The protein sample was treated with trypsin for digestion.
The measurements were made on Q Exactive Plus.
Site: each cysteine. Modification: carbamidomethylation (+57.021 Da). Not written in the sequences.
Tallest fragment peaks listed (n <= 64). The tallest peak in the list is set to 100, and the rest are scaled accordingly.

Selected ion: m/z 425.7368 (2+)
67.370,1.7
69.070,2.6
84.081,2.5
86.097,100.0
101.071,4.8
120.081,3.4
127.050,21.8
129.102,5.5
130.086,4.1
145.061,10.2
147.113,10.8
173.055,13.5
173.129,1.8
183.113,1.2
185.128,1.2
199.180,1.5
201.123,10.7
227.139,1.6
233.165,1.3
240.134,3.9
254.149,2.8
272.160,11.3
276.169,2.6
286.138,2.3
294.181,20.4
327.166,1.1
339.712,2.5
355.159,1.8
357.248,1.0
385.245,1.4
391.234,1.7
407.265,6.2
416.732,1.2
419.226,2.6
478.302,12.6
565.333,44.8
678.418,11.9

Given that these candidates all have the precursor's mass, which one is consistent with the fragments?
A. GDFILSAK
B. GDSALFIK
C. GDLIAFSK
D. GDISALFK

GDISALFK (D). Matched b and y ions by option: 4 for A, 5 for B, 6 for C and 9 for D.

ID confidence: 0.99
Fragment annotation: 84.081 imm(K-NH3); 86.097 imm(L/I); 120.081 imm(F); 129.102 y1-H2O; 130.086 y1-NH3; 145.061 a2; 147.113 y1; 173.055 b2; 173.129 int. IS-CO; 183.113 int. IS-H2O; 185.128 int. AL; 201.123 int. IS; 254.149 int. ISA-H2O; 272.160 int. ISA; 276.169 y2-H2O; 286.138 b3; 294.181 y2; 339.712 y6++; 355.159 b4-H2O; 385.245 int. ISAL; 407.265 y3; 416.732 parent-H2O++; 419.226 int. SALF; 478.302 y4; 565.333 y5; 678.418 y6